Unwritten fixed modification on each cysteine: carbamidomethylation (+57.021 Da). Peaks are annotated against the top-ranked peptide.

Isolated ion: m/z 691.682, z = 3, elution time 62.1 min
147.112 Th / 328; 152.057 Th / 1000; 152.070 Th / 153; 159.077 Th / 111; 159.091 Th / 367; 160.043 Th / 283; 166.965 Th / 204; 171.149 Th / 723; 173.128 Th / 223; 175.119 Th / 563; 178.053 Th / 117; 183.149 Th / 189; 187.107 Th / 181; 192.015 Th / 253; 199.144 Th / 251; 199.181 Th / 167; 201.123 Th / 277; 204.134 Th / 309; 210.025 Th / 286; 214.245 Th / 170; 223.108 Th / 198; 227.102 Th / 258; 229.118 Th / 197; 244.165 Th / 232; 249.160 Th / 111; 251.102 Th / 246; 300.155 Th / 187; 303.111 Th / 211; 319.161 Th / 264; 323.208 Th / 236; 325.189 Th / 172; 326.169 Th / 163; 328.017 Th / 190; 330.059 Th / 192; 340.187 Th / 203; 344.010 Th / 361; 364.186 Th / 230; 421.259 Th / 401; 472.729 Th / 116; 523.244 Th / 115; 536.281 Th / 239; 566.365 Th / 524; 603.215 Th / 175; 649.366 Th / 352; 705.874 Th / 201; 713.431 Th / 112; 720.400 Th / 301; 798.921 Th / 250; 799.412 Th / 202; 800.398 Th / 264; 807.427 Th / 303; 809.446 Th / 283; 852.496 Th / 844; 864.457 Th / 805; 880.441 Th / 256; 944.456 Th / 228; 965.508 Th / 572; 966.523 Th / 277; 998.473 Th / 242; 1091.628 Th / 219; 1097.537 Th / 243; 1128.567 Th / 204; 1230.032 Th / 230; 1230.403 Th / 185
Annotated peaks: {"y1 +R": 175.119, "y3 +FV": 421.259, "y4 +D": 536.281, "y5 +L": 649.366, "y5^2": 325.189, "y6 +A": 720.400, "y7 +S": 807.427, "y8 +G": 864.457, "y9 +T": 965.508, "y10 +Y": 1128.567, "internal ALD": 300.155}
Interpretation: M[Oxidation]KP[Oxidation]LDGSALYTGSALDFVR (60%)

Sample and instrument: The specimen is from Homo sapiens. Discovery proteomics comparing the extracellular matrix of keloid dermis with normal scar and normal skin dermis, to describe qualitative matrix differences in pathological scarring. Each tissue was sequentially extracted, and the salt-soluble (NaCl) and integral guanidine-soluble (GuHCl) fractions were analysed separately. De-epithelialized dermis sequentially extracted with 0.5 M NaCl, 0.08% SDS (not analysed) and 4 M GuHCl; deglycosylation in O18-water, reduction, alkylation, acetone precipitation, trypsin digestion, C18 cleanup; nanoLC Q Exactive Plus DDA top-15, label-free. The sample: material: dermis (de-epithelialized skin); extract: 0.5 M sodium chloride (loosely bound ECM fraction). Proteins were cut into peptides with trypsin.